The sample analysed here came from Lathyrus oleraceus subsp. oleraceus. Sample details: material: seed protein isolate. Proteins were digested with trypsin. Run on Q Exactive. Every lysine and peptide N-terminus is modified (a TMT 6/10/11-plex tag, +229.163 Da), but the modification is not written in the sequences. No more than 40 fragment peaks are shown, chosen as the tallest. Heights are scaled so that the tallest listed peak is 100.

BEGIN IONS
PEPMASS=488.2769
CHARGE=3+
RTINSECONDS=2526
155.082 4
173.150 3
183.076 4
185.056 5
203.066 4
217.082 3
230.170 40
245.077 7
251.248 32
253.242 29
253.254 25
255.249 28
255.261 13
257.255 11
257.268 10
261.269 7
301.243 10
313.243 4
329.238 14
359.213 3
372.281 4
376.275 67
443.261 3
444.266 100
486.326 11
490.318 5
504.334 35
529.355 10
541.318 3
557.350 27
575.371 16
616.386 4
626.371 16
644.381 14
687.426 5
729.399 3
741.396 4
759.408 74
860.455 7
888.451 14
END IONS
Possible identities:
1. VDISDEAQK, probability 99%
Mods: only the fixed ones; Calculated mass: 1461.8081 Da; Precursor error: +0.5 ppm; Share of listed intensity explained: 71%; Bond coverage: 8 of 8; Precursor neutral mass: 1461.809 Da; Stretches of unproven order: none
Peak annotations: 376.275 y1 | 504.334 y2 | 575.371 y3 | 329.238 b1 | 444.266 b2 | 557.350 b3 | 644.381 b4 | 759.408 b5 | 888.451 b6 | 486.326 y2-H2O | 626.371 b4-H2O | 741.396 b5-H2O | 301.243 a1 | 529.355 a3 | 616.386 a4 | 860.455 a6 | 185.056 internal SD-H2O | 203.066 internal SD | 217.082 internal DE-CO | 245.077 internal DE | 230.170 tag ion